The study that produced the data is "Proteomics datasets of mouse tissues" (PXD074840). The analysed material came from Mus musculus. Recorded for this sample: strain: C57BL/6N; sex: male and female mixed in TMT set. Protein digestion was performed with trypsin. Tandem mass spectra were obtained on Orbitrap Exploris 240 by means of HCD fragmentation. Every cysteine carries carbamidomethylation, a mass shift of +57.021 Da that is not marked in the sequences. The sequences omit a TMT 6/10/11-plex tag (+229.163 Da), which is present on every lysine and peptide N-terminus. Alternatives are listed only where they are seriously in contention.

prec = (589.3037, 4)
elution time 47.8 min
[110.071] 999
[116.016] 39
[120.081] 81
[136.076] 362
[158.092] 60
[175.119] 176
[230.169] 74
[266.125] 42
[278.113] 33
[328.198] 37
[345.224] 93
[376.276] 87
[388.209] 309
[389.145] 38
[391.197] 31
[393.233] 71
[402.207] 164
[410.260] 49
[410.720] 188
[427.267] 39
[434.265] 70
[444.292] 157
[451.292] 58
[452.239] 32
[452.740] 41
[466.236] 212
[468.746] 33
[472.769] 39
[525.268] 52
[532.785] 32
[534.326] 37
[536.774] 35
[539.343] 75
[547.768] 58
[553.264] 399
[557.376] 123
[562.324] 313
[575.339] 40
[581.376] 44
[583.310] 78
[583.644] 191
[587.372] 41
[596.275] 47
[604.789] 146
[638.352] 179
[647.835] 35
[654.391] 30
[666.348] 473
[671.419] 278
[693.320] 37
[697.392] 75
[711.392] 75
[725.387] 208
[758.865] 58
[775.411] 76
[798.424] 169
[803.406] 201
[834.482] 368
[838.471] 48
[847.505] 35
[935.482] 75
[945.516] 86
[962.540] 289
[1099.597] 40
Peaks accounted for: [(110.071, "H immonium"), (120.081, "F immonium"), (136.076, "Y immonium"), (376.276, "y1"), (391.197, "y5-NH3²⁺"), (434.265, "b2"), (534.326, "a3"), (536.774, "y7²⁺"), (539.343, "y2"), (562.324, "b3"), (693.320, "y10-H2O²⁺"), (697.392, "a4"), (711.392, "y4"), (725.387, "b4"), (758.865, "y11²⁺"), (798.424, "y5"), (838.471, "b5"), (935.482, "y6")]
Suggested sequence: GFQYILESDHHSGDYK
Estimated confidence: probable
Other contenders: none found
Modified residues: only the fixed ones
Calculated monoisotopic mass: 2353.1745 Da
Mass error: +4.8 ppm
Intensity explained: 35%
Backbone bonds with an ion: 10 of 15
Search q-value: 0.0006
Protein match: Beta-crystallin A4 (Cryba4, Q9JJV0)
Residues: 159-174
Residues the ladder does not order: G1-F2, L6-D9, G13-D14